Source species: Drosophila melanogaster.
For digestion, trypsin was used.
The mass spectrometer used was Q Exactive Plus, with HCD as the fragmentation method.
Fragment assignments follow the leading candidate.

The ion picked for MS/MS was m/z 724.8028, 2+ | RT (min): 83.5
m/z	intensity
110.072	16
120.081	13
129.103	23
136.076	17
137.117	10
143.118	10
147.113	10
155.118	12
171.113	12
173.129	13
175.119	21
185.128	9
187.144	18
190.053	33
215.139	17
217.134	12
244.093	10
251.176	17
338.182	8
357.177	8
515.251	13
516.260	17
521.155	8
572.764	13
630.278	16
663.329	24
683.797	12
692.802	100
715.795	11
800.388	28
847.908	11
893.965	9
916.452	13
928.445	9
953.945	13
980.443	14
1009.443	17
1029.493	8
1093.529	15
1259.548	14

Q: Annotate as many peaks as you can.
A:
ion	m/z
y1 +R	175.119
y3 +C(nem)L	516.260
y4 +F	663.329
y5 +H	800.388
y6 +Q	928.445
y7 +T	1029.493
y7++	515.251
y8++ +D	572.764
y9 +D	1259.548
y9++	630.278
b1 +(ac)-M(ox)	190.053
b4 +DDT	521.155
precursor-CH4SO++	692.802
precursor-H2O++	715.795
immonium H	110.072
immonium F	120.081

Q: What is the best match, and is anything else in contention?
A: (ac)-M(ox)DDTQHFC(nem)LR
Match confidence: firm, 99%

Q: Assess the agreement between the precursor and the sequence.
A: +3.5 ppm, based on a calculated m/z of 724.8003.

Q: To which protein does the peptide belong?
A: Broad-complex core protein isoforms 1/2/3/4/5 (br, Q01295), residues 1 to 10 (other genes whose proteins hold it: 1).

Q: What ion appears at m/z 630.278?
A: The peak at m/z 630.278 comes from y9++, that is, the last 9 residues (DDTQHFCLR), charge 2+.

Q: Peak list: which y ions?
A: y1, y3, y4, y5, y6, y7, y8 and y9.